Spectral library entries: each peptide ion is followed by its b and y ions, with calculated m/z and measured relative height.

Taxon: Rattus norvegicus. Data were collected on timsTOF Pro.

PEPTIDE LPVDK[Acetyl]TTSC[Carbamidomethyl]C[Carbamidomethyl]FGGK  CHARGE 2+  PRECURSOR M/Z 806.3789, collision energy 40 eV
1017.413, 100.0 [y9]
916.365, 69.3 [y8]
425.239, 67.2 [b4]
261.156, 66.6 [y3]
595.345, 62.7 [b5]
815.317, 57.9 [y7]
696.393, 52.4 [b6]
1302.545, 45.2 [y11]
408.224, 43.1 [y4]
1044.503, 31.0 [b9]
797.440, 29.3 [b7]
568.255, 27.6 [y5]
204.134, 26.6 [y2]
1187.518, 22.1 [y10]
1204.534, 19.3 [b10]
1401.614, 15.9 [y12]
728.285, 15.2 [y6]
884.472, 12.1 [b8]
211.144, 11.4 [b2]
1408.624, 11.4 [b12]
1498.667, 11.4 [y13]
1351.602, 9.3 [b11]
310.213, 7.6 [b3]

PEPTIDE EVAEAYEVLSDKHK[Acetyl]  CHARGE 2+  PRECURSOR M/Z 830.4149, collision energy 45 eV
429.198, 100.0 [b4]
769.420, 91.1 [y6]
1160.595, 85.4 [y9]
454.277, 73.9 [y3]
663.298, 72.0 [b6]
997.531, 66.9 [y8]
656.336, 65.0 [y5]
300.155, 63.7 [b3]
868.489, 57.3 [y7]
792.341, 45.8 [b7]
1231.632, 41.4 [y10]
229.118, 40.1 [b2]
569.304, 36.3 [y4]
500.235, 35.0 [b5]
1004.494, 31.8 [b9]
1091.526, 22.9 [b10]
1431.711, 16.6 [y12]
1360.674, 13.4 [y11]
891.409, 11.5 [b8]

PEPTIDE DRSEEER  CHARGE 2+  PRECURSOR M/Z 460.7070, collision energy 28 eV
649.279, 100.0 [y5]
617.253, 94.4 [b5]
304.162, 93.1 [y2]
746.295, 87.5 [b6]
562.247, 77.8 [y4]
433.204, 54.2 [y3]
488.210, 50.0 [b4]

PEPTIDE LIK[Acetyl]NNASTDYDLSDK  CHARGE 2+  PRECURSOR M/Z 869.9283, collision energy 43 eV
397.281, 100.0 [b3]
740.346, 63.9 [y6]
262.140, 48.9 [y2]
1114.490, 44.4 [y10]
227.175, 42.8 [b2]
1043.453, 40.6 [y9]
511.324, 32.3 [b4]
696.404, 30.4 [b6]
577.283, 29.0 [y5]
462.256, 28.2 [y4]
349.172, 26.7 [y3]
625.367, 22.6 [b5]
1277.601, 20.3 [b11]
1342.576, 19.5 [y12]
1162.574, 19.2 [b10]
999.511, 18.8 [b9]
1228.533, 18.0 [y11]
956.421, 17.7 [y8]
855.373, 15.4 [y7]
884.484, 15.4 [b8]
783.436, 14.3 [b7]
1512.681, 13.5 [y13]

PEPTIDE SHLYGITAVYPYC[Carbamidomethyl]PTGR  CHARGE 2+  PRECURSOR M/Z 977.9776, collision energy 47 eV
590.271, 100.0 [y5]
942.504, 64.3 [b9]
843.436, 61.9 [b8]
753.335, 61.1 [y6]
1013.451, 55.6 [y8]
558.267, 53.2 [b5]
501.246, 43.7 [b4]
338.182, 42.8 [b3]
1112.519, 42.8 [y9]
225.098, 41.3 [b2]
430.241, 39.7 [y4]
850.388, 38.9 [y7]
1284.604, 30.2 [y11]
1183.557, 27.0 [y10]
671.351, 22.2 [b6]
1454.710, 7.9 [y13]
772.399, 7.1 [b7]
1105.568, 7.1 [b10]

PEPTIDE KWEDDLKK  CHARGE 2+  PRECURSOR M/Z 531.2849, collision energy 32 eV
275.208, 100.0 [y2]
559.251, 87.3 [b4]
787.362, 86.6 [b6]
933.468, 82.1 [y7]
747.388, 49.2 [y6]
674.278, 48.5 [b5]
915.457, 43.3 [b7]
503.319, 38.1 [y4]
444.224, 37.3 [b3]
618.346, 31.3 [y5]

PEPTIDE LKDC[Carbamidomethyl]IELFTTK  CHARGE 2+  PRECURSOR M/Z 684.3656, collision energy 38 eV
609.361, 100.0 [y5]
357.213, 86.9 [b3]
738.403, 61.2 [y6]
242.186, 54.0 [b2]
872.455, 49.3 [b7]
630.328, 43.4 [b5]
759.371, 41.5 [b6]
248.160, 39.5 [y2]
1011.518, 38.2 [y8]
1126.545, 38.2 [y9]
851.487, 32.2 [y7]
496.277, 29.6 [y4]

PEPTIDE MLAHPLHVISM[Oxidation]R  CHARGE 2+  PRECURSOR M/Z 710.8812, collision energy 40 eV
453.228, 100.0 [b4]
758.398, 90.7 [y6]
1176.631, 70.7 [y10]
899.492, 68.0 [b8]
1105.594, 66.7 [y9]
968.535, 12.0 [y8]

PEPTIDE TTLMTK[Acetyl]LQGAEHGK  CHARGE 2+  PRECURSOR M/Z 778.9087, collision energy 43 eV
831.464, 100.0 [b7]
470.236, 72.3 [y4]
726.353, 68.7 [y7]
1110.590, 67.5 [y10]
341.193, 61.4 [y3]
447.227, 60.3 [b4]
548.275, 59.0 [b5]
316.187, 51.8 [b3]
541.273, 50.6 [y5]
839.437, 48.2 [y8]
1241.631, 41.0 [y11]
598.294, 31.3 [y6]
718.380, 28.9 [b6]
1009.543, 10.8 [y9]

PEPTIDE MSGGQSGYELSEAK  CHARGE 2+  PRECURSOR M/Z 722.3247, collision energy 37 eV
896.436, 100.0 [y8]
333.123, 96.0 [b4]
1168.548, 89.5 [y11]
768.298, 81.6 [b8]
434.225, 69.7 [y4]
983.468, 60.5 [y9]
347.193, 59.2 [y3]
1225.570, 59.2 [y12]
1312.602, 44.7 [y13]
1111.527, 43.4 [y10]
676.351, 32.9 [y6]
1226.499, 23.7 [b12]
897.341, 14.5 [b9]
548.213, 11.8 [b6]

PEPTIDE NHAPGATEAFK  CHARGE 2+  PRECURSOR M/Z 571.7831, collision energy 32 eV
323.146, 100.0 [b3]
820.420, 100.0 [y8]
595.309, 82.8 [y5]
252.109, 77.6 [b2]
649.305, 64.2 [b7]
420.199, 54.5 [b4]
548.258, 48.5 [b6]
294.181, 39.6 [y2]
365.218, 38.8 [y3]
891.457, 38.1 [y9]
996.453, 23.9 [b10]
666.346, 14.9 [y6]
723.367, 14.9 [y7]
778.348, 8.2 [b8]
849.385, 8.2 [b9]

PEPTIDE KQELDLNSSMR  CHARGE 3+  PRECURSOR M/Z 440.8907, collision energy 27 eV
594.266, 100.0 [y5]
480.223, 91.4 [y4]
393.191, 78.4 [y3]
307.661, 69.8 [b5++]
614.314, 69.0 [b5]
822.377, 65.5 [y7]
306.159, 54.7 [y2]
499.287, 51.1 [b4]
727.398, 40.3 [b6]
707.350, 14.4 [y6]
841.441, 13.0 [b7]